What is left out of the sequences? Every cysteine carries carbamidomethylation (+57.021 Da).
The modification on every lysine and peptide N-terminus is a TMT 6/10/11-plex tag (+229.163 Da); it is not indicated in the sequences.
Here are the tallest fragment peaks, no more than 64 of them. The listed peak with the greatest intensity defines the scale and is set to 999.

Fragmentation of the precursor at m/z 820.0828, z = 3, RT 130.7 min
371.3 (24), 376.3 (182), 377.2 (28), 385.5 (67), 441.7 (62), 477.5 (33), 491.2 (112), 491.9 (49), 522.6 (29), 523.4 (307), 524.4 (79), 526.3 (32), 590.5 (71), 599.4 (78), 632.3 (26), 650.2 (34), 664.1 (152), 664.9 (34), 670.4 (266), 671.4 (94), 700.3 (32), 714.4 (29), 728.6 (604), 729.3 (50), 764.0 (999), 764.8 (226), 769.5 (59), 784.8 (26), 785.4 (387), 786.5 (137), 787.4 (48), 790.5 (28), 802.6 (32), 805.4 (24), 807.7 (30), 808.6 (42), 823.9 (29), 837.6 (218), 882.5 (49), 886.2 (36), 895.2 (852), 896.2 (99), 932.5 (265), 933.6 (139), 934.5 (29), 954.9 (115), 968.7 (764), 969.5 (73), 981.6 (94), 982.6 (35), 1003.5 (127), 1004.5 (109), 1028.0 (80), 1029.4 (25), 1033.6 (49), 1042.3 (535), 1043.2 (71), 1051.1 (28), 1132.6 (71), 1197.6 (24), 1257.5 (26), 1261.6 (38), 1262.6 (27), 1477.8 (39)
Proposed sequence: ELCHLVSEEEAFDFFK (very high, 99%)
Modifications: only the fixed ones
Formula: C107[13C]8H170N22[15N]2O33S
Calculated mass: 2457.2292 Da
Protein match: Pseudouridylate synthase PUS7L (PUS7L, Q9H0K6)
Protein positions: 205-220
Precursor neutral mass: 2457.227 Da
Ions assigned:
y_1: 376.3
y_1 isotope: 377.2
b_5++: 441.7
b_6++: 491.2
y_2: 523.4
y_2 isotope: 524.4
b_8++: 599.4
b_3: 632.3
b_9++: 664.1
y_3: 670.4
y_3 isotope: 671.4
b_10++: 728.6
b_11++: 764.0
b_4: 769.5
y_4: 785.4
y_4 isotope: 786.5
b_12++: 837.6
b_5: 882.5
b_13++: 895.2
y_5: 932.5
y_5 isotope: 933.6
b_14++: 968.7
b_6: 981.6
b_6 isotope: 982.6
y_6: 1003.5
b_15++: 1042.3
y_7: 1132.6
b_8: 1197.6
y_8: 1261.6
y_8 isotope: 1262.6
y_10: 1477.8

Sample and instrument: Derived from Homo sapiens. Experimental condition: fraction: 2. Proteolysis was carried out with trypsin. Spectra were acquired by CID fragmentation; the instrument was Orbitrap Fusion Lumos. Fragment tolerance: 0.5 m/z.